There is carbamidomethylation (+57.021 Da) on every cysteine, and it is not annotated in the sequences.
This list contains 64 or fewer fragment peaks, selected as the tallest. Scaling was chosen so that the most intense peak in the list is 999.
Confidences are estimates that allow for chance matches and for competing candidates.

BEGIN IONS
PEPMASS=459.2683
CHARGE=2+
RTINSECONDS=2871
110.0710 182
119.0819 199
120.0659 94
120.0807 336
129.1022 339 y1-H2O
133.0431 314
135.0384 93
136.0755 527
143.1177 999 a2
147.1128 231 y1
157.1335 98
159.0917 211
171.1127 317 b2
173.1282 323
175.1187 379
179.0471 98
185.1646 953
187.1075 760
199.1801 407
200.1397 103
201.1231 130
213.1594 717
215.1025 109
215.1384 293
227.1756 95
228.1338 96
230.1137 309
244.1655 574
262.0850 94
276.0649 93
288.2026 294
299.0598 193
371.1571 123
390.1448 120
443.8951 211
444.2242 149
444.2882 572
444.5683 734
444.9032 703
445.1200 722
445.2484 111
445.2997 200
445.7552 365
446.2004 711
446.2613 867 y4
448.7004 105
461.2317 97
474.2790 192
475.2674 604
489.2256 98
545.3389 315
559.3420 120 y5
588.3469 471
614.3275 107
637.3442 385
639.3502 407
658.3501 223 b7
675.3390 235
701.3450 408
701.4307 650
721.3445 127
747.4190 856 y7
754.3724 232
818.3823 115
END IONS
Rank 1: GLSTLGELK
Probability: 0.98
Not ruled out: nothing close
PTMs: none
Calculated mass: 916.5229 Da
Intensity explained: 19%
Bond coverage: 5 of 8
Protein: Tumor protein D54 (TPD52L2, O43399)
Position in protein: 82-90
Taxon: Homo sapiens
Neutral mass: 916.522 Da
Termini: one end was not made by the enzyme

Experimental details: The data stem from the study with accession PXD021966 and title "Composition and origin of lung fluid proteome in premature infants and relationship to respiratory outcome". Organism: Homo sapiens. Sample conditions: material: tracheal aspirate; clinical group: intubated premature infant with lung injury. Digestion: trypsin. Instrument: Q Exactive (fragmentation by HCD).